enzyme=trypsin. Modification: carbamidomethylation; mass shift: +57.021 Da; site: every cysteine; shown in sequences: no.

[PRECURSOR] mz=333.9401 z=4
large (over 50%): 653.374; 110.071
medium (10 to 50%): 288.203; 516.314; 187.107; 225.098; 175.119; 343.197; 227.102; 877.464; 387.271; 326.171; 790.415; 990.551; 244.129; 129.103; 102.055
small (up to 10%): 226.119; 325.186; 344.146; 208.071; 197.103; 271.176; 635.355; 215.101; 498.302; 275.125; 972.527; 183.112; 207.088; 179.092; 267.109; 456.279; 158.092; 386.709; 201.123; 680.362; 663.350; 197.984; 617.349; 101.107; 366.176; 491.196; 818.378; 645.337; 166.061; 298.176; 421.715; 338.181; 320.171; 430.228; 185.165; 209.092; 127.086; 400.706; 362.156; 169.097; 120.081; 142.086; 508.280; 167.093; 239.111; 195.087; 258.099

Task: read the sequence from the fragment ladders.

Charge 4+ and m/z 333.9401 put the neutral mass of the precursor at 1331.731 Da.

y ladder, starting at 19.018 for water plus a proton, read from the C-terminus:
y1 175.119: +156.101 = R
y2 288.203: +113.084 = L/I
y3 387.271: +99.068 = V
y4 516.314: +129.043 = E
y5 653.374: +137.060 = H
y7 877.464: +224.090 = tentatively H + S, order unknown
y8 990.551: +113.087 = L/I
End of the y ladder to MH+: 342.19 = tentatively R + W, order unknown

Here is the b series, read from the N-terminus and starting from a proton (1.007):
b2 244.129: +243.122 = tentatively D + K, or R + S, order unknown
b3 343.197: +99.068 = V
b4 456.279: +113.082 = L/I

Putting the steps together: [gap 243.122]VL[gap 224.090]HEVLR. This is not a full sequence. Any L could be I.

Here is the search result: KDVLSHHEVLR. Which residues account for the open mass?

243.122 Da is KD, whose residues add up to 243.122.
224.090 Da is SH, whose residues add up to 224.091.
Total: 1331.731 Da calculated, 1331.731 Da from the precursor.

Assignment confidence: 99%
Assignments:
* 175.119 = y1
* 288.203 = y2
* 387.271 = y3
* 516.314 = y4
* 653.374 = y5
* 877.464 = y7
* 990.551 = y8
* 244.129 = b2
* 343.197 = b3
* 456.279 = b4
* 158.092 = y1-NH3
* 271.176 = y2-NH3
* 498.302 = y4-H2O
* 430.228 = y7-H2O++
* 226.119 = b2-H2O
* 227.102 = b2-NH3
* 325.186 = b3-H2O
* 326.171 = b3-NH3
* 663.350 = b6-NH3
* 400.706 = b7-NH3++
* 101.107 = a1
* 183.112 = internal LS-H2O
* 187.107 = internal DV-CO
* 197.103 = internal SH-CO
* 201.123 = internal LS
* 207.088 = internal SH-H2O
* 215.101 = internal DV
* 225.098 = internal SH
* 239.111 = internal HE-CO
* 267.109 = internal HE
* 275.125 = internal HH
* 320.171 = internal LSH-H2O
* 338.181 = internal LSH
* 344.146 = internal SHH-H2O
* 362.156 = internal SHH
* 366.176 = internal HEV
* 491.196 = internal SHHE
* 102.055 = imm(E)
* 110.071 = imm(H)